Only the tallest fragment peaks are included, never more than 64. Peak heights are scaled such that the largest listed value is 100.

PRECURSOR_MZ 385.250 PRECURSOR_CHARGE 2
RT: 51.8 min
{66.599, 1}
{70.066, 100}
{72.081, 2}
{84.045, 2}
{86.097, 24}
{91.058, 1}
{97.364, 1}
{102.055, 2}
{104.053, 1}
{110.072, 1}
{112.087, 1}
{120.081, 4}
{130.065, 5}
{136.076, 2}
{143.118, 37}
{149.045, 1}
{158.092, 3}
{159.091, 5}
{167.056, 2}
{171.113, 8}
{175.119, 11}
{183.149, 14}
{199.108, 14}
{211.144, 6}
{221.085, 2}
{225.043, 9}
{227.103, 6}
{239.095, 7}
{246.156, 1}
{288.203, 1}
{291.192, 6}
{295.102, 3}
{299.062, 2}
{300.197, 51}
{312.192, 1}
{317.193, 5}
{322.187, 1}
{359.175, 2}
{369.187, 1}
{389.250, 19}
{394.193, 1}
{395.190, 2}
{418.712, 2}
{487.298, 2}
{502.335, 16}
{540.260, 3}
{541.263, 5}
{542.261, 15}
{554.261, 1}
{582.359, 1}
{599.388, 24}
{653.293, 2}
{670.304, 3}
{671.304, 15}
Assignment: GLPLTLR
Assignment confidence: uncertain
Close rivals: GLPLTIR [uncertain]
The sequence fits with Ile and with Leu.
Assignments (top candidate):
175.12 → y1
288.20 → y2
389.25 → y3
502.34 → y4
599.39 → y5
300.20 → y5^2
171.11 → b2
158.09 → y1-17
582.36 → y5-17
291.19 → y5-18^2
143.12 → a2
183.15 → internal LP-28
211.14 → internal LP
312.19 → internal PLT
70.07 → imm. P
86.10 → imm. L/I
112.09 → imm. R-17

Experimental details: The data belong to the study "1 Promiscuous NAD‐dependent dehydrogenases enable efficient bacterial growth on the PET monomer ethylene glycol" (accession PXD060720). The sample was taken from Paracoccus denitrificans SD1. Cell pellets lysed in detergent with heat and sonication, reduced (TCEP), alkylated (iodoacetamide), SP3 cleanup and tryptic digest, C18 desalting; nanoLC C18 reversed-phase, Orbitrap, data-independent acquisition. Conditions of this sample: material: cells. The protein sample was treated with trypsin for digestion. Measured on Orbitrap Exploris 480 (HCD).